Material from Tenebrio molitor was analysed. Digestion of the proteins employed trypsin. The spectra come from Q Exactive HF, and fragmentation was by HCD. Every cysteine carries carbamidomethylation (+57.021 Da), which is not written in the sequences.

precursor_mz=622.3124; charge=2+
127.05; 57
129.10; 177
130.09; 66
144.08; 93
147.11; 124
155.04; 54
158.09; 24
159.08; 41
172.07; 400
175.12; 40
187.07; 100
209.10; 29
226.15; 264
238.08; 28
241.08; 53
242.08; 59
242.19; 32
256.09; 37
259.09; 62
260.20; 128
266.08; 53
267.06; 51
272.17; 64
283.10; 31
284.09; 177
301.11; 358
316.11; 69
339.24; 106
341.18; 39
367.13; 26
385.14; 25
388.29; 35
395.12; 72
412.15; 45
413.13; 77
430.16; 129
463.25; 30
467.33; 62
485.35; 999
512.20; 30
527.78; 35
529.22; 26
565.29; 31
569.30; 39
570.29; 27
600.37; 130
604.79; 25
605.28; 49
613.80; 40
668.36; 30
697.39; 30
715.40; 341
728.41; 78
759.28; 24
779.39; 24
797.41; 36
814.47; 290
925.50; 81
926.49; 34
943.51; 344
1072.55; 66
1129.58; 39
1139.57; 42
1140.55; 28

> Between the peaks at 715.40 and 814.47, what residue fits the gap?
Taking the difference yields 99.07, in agreement with valine (V), residue mass 99.07.

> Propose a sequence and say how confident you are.
  NGEEVDDPKLK 0.99

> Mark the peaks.
mz,ion
129.10,y(1)-H2O
130.09,y(1)-NH3
144.08,a(2)
147.11,y(1)
155.04,b(2)-NH3
159.08,internal GE-CO
172.07,b(2)
187.07,internal GE
226.15,internal PK
241.08,internal EE-H2O
242.19,y(2)-H2O
259.09,internal EE
260.20,y(2)
283.10,b(3)-H2O
284.09,b(3)-NH3
301.11,b(3)
316.11,internal GEE
339.24,internal PKL
341.18,internal DPK
388.29,y(3)
412.15,b(4)-H2O
413.13,b(4)-NH3
430.16,b(4)
463.25,y(8)-H2O 2+
467.33,y(4)-H2O
485.35,y(4)
512.20,b(5)-NH3
529.22,b(5)
565.29,y(10) 2+
600.37,y(5)
613.80,parent-NH3 2+
697.39,y(6)-H2O
715.40,y(6)
759.28,b(7)
814.47,y(7)
925.50,y(8)-H2O
926.49,y(8)-NH3
943.51,y(8)
1072.55,y(9)
1129.58,y(10)

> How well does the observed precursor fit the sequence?
Calculated m/z 622.3119 implies an error of +0.8 ppm.

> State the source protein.
Uncharacterized protein (GEV33_000299, A0A8J6HYD4), residues 48 to 58 (other genes whose proteins hold it: 3).

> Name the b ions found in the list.
b2, b3, b4, b5 and b7.